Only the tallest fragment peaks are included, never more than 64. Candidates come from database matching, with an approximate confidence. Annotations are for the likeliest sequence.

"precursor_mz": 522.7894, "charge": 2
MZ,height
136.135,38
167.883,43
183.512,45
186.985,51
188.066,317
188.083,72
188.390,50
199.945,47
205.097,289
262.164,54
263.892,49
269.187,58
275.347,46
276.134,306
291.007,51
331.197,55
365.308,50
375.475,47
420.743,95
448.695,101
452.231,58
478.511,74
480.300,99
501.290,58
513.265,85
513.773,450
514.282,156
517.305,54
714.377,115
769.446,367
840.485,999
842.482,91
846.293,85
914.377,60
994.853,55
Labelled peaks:
205.097,y1
276.134,y2
331.197,b3
420.743,b8^2
514.282,parent-17^2
714.377,y6
769.446,b7
840.485,b8
842.482,y7
Sequence: TTKPDLLAW (confident)
Modified residues: none
Calculated monoisotopic mass: 1043.5651 Da
Mass error: -0.9 ppm
Backbone bonds with an ion: 4 of 8
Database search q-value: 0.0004
Species: Homo sapiens
Residues the ladder does not order: P4-L7

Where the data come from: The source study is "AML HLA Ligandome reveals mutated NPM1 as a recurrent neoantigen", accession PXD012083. Sample origin: Homo sapiens. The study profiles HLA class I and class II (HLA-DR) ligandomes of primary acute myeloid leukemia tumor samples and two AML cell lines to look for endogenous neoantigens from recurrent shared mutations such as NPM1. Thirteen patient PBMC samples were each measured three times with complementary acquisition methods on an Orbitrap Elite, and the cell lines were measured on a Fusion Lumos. Sample details: material: peripheral blood mononuclear cells; clinical group: acute myeloid leukemia; extract: HLA-bound peptides (immunoprecipitation). Keep in mind that nobody digested this sample with a protease before measuring it. Dissociation method: CID.